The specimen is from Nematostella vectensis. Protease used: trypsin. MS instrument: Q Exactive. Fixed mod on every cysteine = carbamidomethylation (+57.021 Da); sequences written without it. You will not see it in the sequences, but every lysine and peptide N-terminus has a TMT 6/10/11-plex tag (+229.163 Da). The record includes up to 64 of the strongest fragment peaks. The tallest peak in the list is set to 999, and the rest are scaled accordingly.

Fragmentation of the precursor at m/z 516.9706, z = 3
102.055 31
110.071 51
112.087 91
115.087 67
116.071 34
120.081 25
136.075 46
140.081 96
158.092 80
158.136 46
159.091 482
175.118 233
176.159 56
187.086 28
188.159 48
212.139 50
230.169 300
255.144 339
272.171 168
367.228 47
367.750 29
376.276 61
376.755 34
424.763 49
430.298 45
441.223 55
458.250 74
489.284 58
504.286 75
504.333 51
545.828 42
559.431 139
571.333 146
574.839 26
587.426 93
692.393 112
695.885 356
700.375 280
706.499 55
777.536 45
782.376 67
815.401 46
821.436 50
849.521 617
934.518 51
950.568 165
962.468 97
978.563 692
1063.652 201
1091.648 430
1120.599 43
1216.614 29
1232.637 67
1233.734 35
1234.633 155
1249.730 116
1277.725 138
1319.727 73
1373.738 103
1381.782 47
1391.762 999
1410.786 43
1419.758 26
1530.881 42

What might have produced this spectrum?
KFDEIWPR
Probability: 99%

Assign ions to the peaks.
102.055: immonium E | 112.087: immonium R-NH3 | 120.081: immonium F | 158.092: y1-NH3 | 159.091: immonium W | 175.118: y1 | 230.169: cleaved tag | 255.144: y2-NH3 | 272.171: y2 | 367.750: b2^2+ | 441.223: y3-NH3 | 458.250: y3 | 559.431: a1 | 571.333: y4 | 587.426: b1 | 700.375: y5 | 706.499: a2 | 815.401: y6 | 849.521: b3 | 950.568: a4 | 962.468: y7 | 978.563: b4 | 1063.652: a5 | 1091.648: b5 | 1249.730: a6 | 1277.725: b6

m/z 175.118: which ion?
Peak at m/z 175.118, assigned y1: the last residue (R), charge 1+.

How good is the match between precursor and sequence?
The m/z should be 516.9695 in theory, so the error is +2.2 ppm.

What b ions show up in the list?
b1, b2, b3, b4, b5 and b6.